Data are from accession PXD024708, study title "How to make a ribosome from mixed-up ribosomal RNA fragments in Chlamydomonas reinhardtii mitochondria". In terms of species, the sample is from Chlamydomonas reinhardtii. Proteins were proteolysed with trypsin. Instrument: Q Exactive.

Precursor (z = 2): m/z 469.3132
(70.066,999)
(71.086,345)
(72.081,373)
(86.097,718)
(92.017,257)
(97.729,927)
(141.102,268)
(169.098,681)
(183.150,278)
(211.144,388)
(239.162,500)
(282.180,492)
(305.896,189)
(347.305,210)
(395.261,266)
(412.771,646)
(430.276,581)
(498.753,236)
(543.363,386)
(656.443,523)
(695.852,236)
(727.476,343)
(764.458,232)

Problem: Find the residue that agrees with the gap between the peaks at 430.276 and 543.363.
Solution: gap=113.087; residue=leucine or isoleucine (L/I); residue mass=113.084

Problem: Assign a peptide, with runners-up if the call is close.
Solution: LPALLALAR
Confidence: 99%

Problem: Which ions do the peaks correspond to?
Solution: P immonium = 70.07; L/I immonium = 86.10; internal-PA = 169.10; y8^2+ = 412.77; y4 = 430.28; y6 = 656.44; b3 = 282.18; b2 = 211.14; y5 = 543.36; y7 = 727.48; a2 = 183.15; internal-PA-28 = 141.10; b4 = 395.26

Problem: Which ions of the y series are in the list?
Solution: y4, y5, y6, y7 and y8.